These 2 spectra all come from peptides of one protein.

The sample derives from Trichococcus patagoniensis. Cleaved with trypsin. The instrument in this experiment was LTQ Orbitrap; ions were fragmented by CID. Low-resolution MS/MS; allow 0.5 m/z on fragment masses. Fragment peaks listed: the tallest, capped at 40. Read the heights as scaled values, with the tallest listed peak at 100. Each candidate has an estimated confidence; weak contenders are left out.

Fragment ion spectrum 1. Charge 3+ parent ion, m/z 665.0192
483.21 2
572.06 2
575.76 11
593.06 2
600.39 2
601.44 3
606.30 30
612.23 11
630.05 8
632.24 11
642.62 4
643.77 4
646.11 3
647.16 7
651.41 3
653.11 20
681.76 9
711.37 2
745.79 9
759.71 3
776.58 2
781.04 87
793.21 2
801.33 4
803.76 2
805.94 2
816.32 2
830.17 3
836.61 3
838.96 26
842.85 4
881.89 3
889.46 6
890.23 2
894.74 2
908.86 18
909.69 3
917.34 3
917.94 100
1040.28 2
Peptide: SAGTS(fo)AQVLGQEGKYTLVR (85%) / other (15%)
Fragment annotation:
* 575.76 = y10++
* 632.24 = y11++
* 651.41 = y5
* 681.76 = y12++
* 745.79 = y13++
* 781.04 = y14++
* 836.61 = y7
* 838.96 = y15++
* 889.46 = y16++
* 917.94 = y17++

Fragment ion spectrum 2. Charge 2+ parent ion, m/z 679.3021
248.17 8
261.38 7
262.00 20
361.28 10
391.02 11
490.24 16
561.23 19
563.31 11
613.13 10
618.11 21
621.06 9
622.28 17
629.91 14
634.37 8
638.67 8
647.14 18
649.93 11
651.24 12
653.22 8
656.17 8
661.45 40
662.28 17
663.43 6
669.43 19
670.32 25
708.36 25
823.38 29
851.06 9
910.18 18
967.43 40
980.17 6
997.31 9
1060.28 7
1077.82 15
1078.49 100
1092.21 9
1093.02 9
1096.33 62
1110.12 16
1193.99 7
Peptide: NM(ox)T(fo)GSDFAEITK (90%)
Fragment annotation:
* 248.17 = y2
* 262.00 = b2
* 361.28 = y3
* 391.02 = b3
* 490.24 = y4
* 561.23 = y5
* 622.28 = y11++
* 670.32 = parent-H2O++
* 708.36 = y6
* 823.38 = y7
* 967.43 = y9
* 980.17 = b9-NH3
* 997.31 = b9
* 1096.33 = y10

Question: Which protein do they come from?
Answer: Large ribosomal subunit protein uL2 (rplB, A0A2T5IPC1).

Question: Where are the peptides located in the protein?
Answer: NMTGSDFAEITK (15-26), SAGTSAQVLGQEGKYTLVR (157-175).

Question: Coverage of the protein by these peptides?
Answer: In residues: 31 of 276, or 11%.